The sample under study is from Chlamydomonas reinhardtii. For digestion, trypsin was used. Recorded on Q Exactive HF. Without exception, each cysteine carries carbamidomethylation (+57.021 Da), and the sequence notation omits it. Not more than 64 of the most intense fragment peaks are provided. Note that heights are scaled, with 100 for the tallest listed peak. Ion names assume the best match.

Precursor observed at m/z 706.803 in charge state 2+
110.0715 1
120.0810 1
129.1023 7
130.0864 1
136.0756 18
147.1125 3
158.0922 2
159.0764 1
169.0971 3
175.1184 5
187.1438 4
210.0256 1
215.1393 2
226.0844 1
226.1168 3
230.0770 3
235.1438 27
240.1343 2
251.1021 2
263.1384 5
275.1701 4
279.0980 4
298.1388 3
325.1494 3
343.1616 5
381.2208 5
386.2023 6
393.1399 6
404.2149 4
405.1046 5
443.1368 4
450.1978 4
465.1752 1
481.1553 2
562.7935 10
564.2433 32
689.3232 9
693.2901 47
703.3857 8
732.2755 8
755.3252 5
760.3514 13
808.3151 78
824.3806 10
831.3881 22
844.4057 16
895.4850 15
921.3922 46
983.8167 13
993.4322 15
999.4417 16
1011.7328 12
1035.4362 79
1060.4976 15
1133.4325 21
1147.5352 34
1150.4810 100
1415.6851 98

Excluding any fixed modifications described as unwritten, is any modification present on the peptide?
Nope.

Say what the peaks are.
  129.1023 y1-H2O
  130.0864 y1-NH3
  136.0756 immonium Y
  147.1125 y1
  230.0770 DN internal
  235.1438 a2
  251.1021 YD-CO internal
  263.1384 b2
  275.1701 y2
  279.0980 YD internal
  343.1616 DNL internal
  386.2023 y3-H2O
  393.1399 YDN internal
  404.2149 y3
  405.1046 DEC internal
  564.2433 y4
  693.2901 y5
  808.3151 y6
  921.3922 y7
  1035.4362 y8
  1133.4325 y9-NH3
  1150.4810 y9

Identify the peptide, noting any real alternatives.
VYDNLDECEQK
Estimated confidence: 99%
Other candidates: -

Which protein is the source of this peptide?
Uncharacterized protein (CHLRE_01g004450v5, A0A2K3E4Y0), residues 148 to 158.